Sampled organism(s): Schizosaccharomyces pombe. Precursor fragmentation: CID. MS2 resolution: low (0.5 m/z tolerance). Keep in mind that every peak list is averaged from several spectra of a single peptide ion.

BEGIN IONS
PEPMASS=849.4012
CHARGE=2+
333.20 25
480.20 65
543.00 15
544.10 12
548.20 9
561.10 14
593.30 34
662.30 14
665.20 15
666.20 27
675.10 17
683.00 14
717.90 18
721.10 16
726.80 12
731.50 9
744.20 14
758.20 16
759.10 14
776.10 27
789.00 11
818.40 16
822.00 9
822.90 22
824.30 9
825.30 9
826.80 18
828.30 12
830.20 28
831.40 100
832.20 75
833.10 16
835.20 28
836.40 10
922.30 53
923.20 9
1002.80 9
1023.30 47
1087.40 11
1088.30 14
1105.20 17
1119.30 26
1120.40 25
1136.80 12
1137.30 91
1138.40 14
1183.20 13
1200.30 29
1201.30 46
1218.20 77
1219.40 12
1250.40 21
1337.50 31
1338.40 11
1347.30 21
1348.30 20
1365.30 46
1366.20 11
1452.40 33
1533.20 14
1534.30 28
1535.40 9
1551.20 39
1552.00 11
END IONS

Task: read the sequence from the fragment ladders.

In neutral form, the 2+ precursor at m/z 849.4012 has a mass of 1696.788 Da.

Here is the y series, read from the C-terminus and starting from water plus a proton (19.018):
y? 480.20: +461.18 = an unread stretch
y? 593.30: +113.10 = L/I
y? 721.10: +127.80 = K/Q
y? 835.20: +114.10 = N
y? 922.30: +87.10 = S
y? 1023.30: +101.00 = T
y? 1137.30: +114.00 = N
y? 1250.40: +113.10 = L/I
y? 1337.50: +87.10 = S
y? 1452.40: +114.90 = D
What is left from the last y ion to MH+: 245.40 = a gap consistent with M + N

In the b series, reading runs from the N-terminus and begins at a proton (1.007):
b? 561.10: +560.09 = an unread stretch
b? 675.10: +114.00 = N
b? 776.10: +101.00 = T
b? 1105.20: +329.10 = an unread stretch
b? 1218.20: +113.00 = L/I
b? 1365.30: +147.10 = F
End of the b ladder to MH+ - H2O: 314.48 = a gap consistent with K/Q + W

From these steps alone: <245.40>DSLNTSN(K/Q)LF<314.48>. Mass does not tell L from I, so L stands for either.

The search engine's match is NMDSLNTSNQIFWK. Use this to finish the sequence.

NM accounts for the 245.40 gap (calc. 245.083).
WK accounts for the 314.48 gap (calc. 314.174).
Peptide mass: 1696.788 Da (calculated).

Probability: 99%
Fragment assignments:
480.20	y3
593.30	y4
721.10	y5
835.20	y6
922.30	y7
1023.30	y8
1137.30	y9
1250.40	y10
1337.50	y11
1452.40	y12
726.80	y12^2+
561.10	b5
675.10	b6
776.10	b7
1105.20	b10
1218.20	b11
1365.30	b12
1119.30	y9-H2O
543.00	b5-H2O
758.20	b7-H2O
1088.30	b10-NH3
1200.30	b11-H2O
1201.30	b11-NH3
1347.30	b12-H2O
923.20	y7 isotope
1138.40	y9 isotope
1338.40	y11 isotope
1348.30	b12-H2O isotope
1366.20	b12 isotope